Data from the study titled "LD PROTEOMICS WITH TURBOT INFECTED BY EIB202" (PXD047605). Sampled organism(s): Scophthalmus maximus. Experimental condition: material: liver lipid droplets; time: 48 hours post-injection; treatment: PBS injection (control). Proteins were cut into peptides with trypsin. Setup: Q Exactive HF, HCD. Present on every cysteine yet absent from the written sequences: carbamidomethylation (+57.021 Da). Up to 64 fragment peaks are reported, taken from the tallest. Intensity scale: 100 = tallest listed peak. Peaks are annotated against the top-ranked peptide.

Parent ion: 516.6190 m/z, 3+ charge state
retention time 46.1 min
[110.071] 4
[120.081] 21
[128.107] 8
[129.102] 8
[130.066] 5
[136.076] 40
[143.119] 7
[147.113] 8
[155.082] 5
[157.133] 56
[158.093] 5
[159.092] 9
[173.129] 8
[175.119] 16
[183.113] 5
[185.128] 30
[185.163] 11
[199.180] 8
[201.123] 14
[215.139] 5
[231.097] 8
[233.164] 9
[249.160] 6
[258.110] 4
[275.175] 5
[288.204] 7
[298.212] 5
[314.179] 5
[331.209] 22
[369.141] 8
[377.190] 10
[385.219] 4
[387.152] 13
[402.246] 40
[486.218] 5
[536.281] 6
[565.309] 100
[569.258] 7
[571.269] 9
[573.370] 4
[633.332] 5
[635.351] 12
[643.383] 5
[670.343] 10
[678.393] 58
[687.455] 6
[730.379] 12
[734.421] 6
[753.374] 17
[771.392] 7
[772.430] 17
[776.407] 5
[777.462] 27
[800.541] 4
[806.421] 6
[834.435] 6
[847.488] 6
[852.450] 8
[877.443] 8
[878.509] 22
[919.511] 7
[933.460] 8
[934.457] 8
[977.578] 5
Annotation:
* 175.119 = y1 +R
* 331.209 = y3 +GV
* 402.246 = y4 +A
* 565.309 = y5 +Y
* 678.393 = y6 +I
* 777.462 = y7 +V
* 878.509 = y8 +T
* 977.578 = y9 +V
* 185.128 = b2 +AI
* 571.269 = b5 +EEQ
* 670.343 = b6 +V
* 771.392 = b7 +T
* 158.093 = y1-17
* 314.179 = y3-17
* 385.219 = y4-17
* 753.374 = b7-18
* 852.450 = b8-18
* 157.133 = a2
* 173.129 = int(VT-28)
* 183.113 = int(VT-18)
* 201.123 = int(VT)
* 258.110 = int(EQ)
* 369.141 = int(EEQ-18)
* 387.152 = int(EEQ)
* 486.218 = int(EEQV)
* 136.076 = Imm-Y
Interpretation: AIEEQVTVIYAGVR
Assignment confidence: almost certain, 99%
PTMs: none
Precursor mass error: -0.2 ppm
Cleavages seen: 9 of 13
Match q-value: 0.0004
Precursor neutral mass: 1546.835 Da
Termini: one end was not made by the enzyme
Residues whose order the peaks leave open: A1-I2, E3-Q5, G12-V13